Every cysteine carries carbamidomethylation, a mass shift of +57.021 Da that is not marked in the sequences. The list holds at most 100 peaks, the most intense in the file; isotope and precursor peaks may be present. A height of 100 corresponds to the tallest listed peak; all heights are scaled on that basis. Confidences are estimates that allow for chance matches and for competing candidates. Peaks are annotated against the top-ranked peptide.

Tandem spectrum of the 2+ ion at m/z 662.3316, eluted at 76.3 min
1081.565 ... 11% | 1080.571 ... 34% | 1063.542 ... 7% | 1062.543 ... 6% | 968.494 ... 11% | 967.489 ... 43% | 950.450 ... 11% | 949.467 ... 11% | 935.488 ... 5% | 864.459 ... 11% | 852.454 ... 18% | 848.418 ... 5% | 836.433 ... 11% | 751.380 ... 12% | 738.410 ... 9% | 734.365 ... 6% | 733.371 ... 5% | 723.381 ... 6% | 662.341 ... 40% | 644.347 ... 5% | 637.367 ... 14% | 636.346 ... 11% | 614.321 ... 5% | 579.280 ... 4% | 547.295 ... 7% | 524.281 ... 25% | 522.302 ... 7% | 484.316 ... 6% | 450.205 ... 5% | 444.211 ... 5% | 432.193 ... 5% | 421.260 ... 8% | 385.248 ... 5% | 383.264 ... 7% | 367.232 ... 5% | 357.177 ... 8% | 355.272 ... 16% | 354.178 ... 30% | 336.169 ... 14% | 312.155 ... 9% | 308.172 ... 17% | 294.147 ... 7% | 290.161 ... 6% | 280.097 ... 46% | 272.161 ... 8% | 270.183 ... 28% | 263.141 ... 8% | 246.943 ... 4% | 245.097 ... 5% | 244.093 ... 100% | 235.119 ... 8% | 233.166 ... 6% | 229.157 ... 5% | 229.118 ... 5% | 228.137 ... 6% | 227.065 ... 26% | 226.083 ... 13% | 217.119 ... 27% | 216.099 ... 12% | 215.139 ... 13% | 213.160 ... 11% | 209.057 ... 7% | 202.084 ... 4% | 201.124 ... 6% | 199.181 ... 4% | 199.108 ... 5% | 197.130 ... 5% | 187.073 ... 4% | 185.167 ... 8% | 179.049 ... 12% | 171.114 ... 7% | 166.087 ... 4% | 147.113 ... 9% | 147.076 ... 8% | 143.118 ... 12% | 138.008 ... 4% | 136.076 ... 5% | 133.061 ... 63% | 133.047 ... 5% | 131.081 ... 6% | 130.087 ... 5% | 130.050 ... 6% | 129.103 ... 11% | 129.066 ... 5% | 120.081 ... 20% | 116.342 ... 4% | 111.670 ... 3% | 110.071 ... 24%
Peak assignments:
imm(H) 110.071
int IG-CO 143.118
int IG 171.114
int TI-H2O 197.130
y2-H2O 199.108
int LD-CO 201.124
int TI 215.139
a2 216.099
y2 217.119
b2-H2O 226.083
b2-NH3 227.065
int LD 229.118
int HP 235.119
b2 244.093
b2 iso1 245.097
int TIG 272.161
int GIH 308.172
y3-H2O 336.169
y3 354.178
b3 357.177
int TIGI 385.248
int LDNT 444.211
y5 524.281
y6 637.367
y7 738.410
y8 852.454
y9-H2O 949.467
y9-NH3 950.450
y9 967.489
y9 iso1 968.494
y10-NH3 1063.542
y10 1080.571
Proposed sequence: DQLDNTIGIHPT
Conf.: 0.99
Formula: C56H90N16O21
Calculated mass: 1322.6466 Da
Precursor mass error: +1.5 ppm
Matched intensity: 50%
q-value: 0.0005
From protein: thioredoxin-disulfide reductase (NADPH) (txnrd3, A0A8M1PCD1)
Protein positions: 566-577
Taxon: Danio rerio
Neutral mass: 1322.649 Da

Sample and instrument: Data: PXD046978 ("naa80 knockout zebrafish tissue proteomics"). Origin (species): Danio rerio. Conditions of this sample: material: gut; genotype: wild type. For digestion, trypsin was used. Data were collected with HCD fragmentation on Orbitrap Exploris 480.